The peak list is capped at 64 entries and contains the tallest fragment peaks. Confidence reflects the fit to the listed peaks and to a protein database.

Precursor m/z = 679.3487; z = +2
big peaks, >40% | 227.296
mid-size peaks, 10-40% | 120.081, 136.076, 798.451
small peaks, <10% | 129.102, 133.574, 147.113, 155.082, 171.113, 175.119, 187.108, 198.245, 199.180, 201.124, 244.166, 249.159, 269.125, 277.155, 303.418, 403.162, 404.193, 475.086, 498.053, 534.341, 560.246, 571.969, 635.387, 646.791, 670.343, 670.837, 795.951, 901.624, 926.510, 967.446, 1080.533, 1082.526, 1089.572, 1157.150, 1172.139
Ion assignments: 120.081 is immonium F; 798.451 is y6; 136.076 is immonium Y; 670.837 is precursor-NH3^2; 926.510 is y7; 155.082 is b2; 635.387 is y5; 1089.572 is y8; 175.119 is y1; 269.125 is b3; 560.246 is b5; 670.343 is precursor-H2O^2; 534.341 is y4
Proposed sequence: PGNYQYTVFLR
Chance of being right: 99%
Also possible: none in contention
Molecular formula: C64H92N16O17
Precursor mass error: +0.2 ppm
Bond coverage: 7 of 10
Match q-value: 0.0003
Protein: Translocation protein SEC63 homolog (SEC63, Q9UGP8)
Residues the ladder does not order: P1-G2, V8-L10

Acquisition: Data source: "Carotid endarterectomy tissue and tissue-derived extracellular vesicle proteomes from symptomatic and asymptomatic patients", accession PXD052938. Sample from Homo sapiens. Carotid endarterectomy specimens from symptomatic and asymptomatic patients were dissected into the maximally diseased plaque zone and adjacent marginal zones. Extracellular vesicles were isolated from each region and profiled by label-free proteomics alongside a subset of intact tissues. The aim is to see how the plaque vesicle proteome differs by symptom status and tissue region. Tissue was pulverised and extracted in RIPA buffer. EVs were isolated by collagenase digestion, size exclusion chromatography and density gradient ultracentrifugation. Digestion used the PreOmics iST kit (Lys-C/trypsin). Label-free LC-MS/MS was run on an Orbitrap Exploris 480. For digestion, trypsin was used. Measured on Orbitrap Exploris 480 (HCD).